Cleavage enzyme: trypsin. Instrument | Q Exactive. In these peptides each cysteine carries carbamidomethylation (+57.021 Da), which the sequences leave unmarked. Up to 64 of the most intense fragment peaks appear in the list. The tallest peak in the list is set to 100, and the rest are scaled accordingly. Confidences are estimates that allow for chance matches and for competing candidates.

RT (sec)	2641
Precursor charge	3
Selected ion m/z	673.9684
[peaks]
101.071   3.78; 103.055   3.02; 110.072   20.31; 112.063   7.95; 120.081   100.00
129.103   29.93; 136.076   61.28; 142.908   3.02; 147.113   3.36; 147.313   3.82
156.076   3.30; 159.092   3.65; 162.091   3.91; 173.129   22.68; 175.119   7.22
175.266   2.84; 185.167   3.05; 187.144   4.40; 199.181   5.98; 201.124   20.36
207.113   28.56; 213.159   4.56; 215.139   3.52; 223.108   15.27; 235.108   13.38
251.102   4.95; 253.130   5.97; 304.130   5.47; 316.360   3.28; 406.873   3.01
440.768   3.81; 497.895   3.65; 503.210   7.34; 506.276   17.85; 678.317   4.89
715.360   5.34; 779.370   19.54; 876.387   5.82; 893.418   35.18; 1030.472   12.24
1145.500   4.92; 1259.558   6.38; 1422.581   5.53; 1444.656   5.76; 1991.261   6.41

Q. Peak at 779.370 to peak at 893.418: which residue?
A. The spacing of 114.048 matches asparagine (N), whose residue mass is 114.043.

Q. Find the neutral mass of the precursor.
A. 2018.883 Da, i.e. (m/z − 1.00728) × 3.

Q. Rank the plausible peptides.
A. LSFSYYDNHNTGDMISR
Confidence: secure, 99%

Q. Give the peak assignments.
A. 175.119 (y1) | 506.276 (y4) | 678.317 (y6) | 779.370 (y7) | 893.418 (y8) | 1030.472 (y9) | 1259.558 (y11) | 1422.581 (y12) | 201.124 (b2) | 876.387 (b7) | 173.129 (a2) | 207.113 (internal-SF-CO) | 223.108 (internal-SY-CO) | 235.108 (internal-SF) | 251.102 (internal-SY) | 110.072 (immonium H) | 120.081 (immonium F) | 136.076 (immonium Y)

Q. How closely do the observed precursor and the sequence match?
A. Calculated m/z 673.9670 implies an error of +2.0 ppm.

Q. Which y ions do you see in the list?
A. y1, y4, y6, y7, y8, y9, y11 and y12.